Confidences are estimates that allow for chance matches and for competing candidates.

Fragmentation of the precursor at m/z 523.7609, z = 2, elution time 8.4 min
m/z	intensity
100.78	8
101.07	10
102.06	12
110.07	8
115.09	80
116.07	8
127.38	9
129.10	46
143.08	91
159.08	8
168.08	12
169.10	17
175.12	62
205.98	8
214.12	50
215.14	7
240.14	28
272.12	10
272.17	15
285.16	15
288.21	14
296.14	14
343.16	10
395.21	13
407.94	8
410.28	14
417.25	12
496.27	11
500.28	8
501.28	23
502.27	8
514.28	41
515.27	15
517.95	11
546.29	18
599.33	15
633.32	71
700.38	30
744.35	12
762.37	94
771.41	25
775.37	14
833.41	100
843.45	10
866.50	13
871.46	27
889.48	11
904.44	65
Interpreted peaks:
y1: 175.12
y2: 288.21
y3: 417.25
y4: 546.29
y5: 633.32
y6: 762.37
y7: 833.41
y8: 904.44
b2: 143.08
b3: 214.12
b4: 285.16
y6-H2O: 744.35
a2: 115.09
int. AAE: 272.12
int. AAAE: 343.16
Imm-E: 102.06
What it could be:
1) AAAAESEELR - 99%
Modifications: none; Elemental formula: C42H71N13O18; Calculated monoisotopic mass: 1045.5040 Da; Precursor error: +3.1 ppm; Bonds covered: 8 of 9; Protein match: Small acid-soluble spore protein, alpha/beta-type, conserved site (DEACI_0550, A0A8S0W237); Protein's organism: Acididesulfobacillus acetoxydans; Precursor neutral mass: 1045.507 Da

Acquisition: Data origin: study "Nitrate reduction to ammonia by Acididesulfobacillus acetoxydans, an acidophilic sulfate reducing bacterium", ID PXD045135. Material from Acididesulfobacillus acetoxydans was analysed. Recorded for this sample: strain: DSM 29876; material: cells; medium: anoxic basal medium with glycerol and yeast extract; time: mid-exponential phase; treatment: sulfate as electron acceptor (20 mM sulfate). Cleaved with trypsin. MS2 spectra: HCD, acquired on Orbitrap Exploris 480.